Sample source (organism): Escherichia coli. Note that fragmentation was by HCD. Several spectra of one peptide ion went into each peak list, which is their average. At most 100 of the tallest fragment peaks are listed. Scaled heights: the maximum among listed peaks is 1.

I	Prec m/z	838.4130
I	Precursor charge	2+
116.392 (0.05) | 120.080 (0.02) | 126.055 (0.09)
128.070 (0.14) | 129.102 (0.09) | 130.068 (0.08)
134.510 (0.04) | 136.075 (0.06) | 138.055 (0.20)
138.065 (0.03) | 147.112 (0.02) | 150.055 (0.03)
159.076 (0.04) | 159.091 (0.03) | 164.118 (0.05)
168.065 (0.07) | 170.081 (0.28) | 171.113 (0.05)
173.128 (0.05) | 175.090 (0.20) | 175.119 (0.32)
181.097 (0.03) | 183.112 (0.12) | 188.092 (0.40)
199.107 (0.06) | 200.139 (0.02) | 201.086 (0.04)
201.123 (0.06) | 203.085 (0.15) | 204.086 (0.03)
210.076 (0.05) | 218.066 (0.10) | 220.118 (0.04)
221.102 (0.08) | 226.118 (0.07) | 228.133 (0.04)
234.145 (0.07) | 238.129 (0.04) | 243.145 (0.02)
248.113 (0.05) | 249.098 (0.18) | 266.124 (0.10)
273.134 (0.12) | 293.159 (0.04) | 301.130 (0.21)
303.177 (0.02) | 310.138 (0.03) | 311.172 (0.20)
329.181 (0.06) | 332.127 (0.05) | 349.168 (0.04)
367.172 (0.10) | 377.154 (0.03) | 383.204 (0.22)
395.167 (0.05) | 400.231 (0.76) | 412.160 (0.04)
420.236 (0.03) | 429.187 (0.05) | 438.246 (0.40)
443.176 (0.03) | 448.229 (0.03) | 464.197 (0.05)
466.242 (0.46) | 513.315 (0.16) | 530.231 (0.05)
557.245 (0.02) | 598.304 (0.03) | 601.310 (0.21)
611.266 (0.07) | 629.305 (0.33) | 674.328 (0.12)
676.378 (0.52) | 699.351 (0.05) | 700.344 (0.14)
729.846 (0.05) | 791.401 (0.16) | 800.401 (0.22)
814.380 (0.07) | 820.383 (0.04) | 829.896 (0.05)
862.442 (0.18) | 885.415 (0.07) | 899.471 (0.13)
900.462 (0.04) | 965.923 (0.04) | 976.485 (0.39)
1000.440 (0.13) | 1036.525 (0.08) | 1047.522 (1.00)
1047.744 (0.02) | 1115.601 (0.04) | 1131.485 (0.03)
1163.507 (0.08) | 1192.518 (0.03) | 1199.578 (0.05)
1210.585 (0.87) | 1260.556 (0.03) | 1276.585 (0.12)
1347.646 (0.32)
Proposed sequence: VTQHYANADYLPQR (0.99)
Modified residues: none
Calculated mass: 1674.8114 Da
Explained intensity: 67%
Bonds covered: 12 of 13
Organism: Escherichia coli
Residues the ladder does not order: V1-T2
Fragment annotation: 175.12 is y1, 303.18 is y2, 400.23 is y3, 513.32 is y4, 676.38 is y5, 791.40 is y6, 862.44 is y7, 976.49 is y8, 1047.52 is y9, 1210.59 is y10, 1347.65 is y11, 674.33 is y11 2+, 201.12 is b2, 329.18 is b3, 466.24 is b4, 629.31 is b5, 700.34 is b6, 814.38 is b7, 885.42 is b8, 1000.44 is b9, 1163.51 is b10, 1276.59 is b11, 383.20 is y3-NH3, 729.85 is y12-NH3 2+, 183.11 is b2-H2O, 311.17 is b3-H2O, 448.23 is b4-H2O, 173.13 is a2, 438.25 is a4, 601.31 is a5, 829.90 is p-NH3 2+, 226.12 is internal PQ, 238.13 is internal QH-CO, 266.12 is internal QH, 273.13 is internal HY-CO, 301.13 is internal HY, 349.17 is internal TQH-H2O, 367.17 is internal TQH, 429.19 is internal QHY, 530.23 is internal TQHY, 136.08 is Imm-Y